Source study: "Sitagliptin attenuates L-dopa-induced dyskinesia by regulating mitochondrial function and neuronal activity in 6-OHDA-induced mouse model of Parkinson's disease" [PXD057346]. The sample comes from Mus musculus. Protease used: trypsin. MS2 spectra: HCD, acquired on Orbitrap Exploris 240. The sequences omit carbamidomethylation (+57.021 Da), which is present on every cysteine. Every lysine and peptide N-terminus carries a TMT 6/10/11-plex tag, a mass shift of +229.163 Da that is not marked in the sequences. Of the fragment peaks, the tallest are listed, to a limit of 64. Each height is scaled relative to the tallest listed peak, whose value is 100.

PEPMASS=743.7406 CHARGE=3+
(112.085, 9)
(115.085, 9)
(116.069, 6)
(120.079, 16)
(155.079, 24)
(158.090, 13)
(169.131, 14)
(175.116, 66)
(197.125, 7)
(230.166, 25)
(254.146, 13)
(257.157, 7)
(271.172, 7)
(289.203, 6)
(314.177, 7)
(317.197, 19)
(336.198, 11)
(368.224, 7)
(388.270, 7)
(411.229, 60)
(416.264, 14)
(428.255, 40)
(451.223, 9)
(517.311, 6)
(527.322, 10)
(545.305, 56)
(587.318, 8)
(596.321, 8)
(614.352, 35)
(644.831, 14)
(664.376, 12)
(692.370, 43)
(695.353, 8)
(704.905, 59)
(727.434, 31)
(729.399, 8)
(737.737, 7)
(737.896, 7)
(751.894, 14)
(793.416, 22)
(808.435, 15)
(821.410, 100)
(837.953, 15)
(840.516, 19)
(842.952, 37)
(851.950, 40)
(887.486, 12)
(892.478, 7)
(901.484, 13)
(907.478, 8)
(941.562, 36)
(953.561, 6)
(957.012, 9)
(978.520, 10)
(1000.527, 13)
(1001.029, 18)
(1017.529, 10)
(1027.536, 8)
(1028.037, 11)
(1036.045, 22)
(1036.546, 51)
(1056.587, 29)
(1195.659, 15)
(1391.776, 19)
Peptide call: SVEFEPVRDTLLSVPGVR [0.99]
Formula: C97[13C]4H166N25[15N]O30
Mass error: -16.5 ppm
Explained intensity: 82%
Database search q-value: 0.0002
Protein: Probable proton-coupled zinc antiporter SLC30A3 (Slc30a3, P97441)
Precursor neutral mass: 2228.200 Da
Order not shown by the fragments: P6-V7, P15-G16
Assignments: 175.116 [y1], 428.255 [y4], 527.322 [y5], 614.352 [y6], 727.434 [y7], 840.516 [y8], 941.562 [y9], 1056.587 [y10], 704.905 [y13++], 907.478 [y16++], 957.012 [y17++], 317.197 [b1], 416.264 [b2], 545.305 [b3], 692.370 [b4], 821.410 [b5], 1017.529 [b7], 587.318 [b8++], 644.831 [b9++], 695.353 [b10++], 751.894 [b11++], 808.435 [b12++], 851.950 [b13++], 901.484 [b14++], 978.520 [b16++], 158.090 [y1-NH3], 257.157 [y2-NH3], 314.177 [y3-NH3], 411.229 [y4-NH3], 1195.659 [y11-NH3], 1391.776 [y13-NH3], 842.952 [b13-H2O++], 892.478 [b14-H2O++], 289.203 [a1], 388.270 [a2], 517.311 [a3], 664.376 [a4], 793.416 [a5], 737.737 [p-H2O+++], 155.079 [int. PG], 169.131 [int. PV-CO], 197.125 [int. PV], 254.146 [int. VPG], 112.085 [R-NH3 immonium], 120.079 [F immonium], 230.166 [whole tag]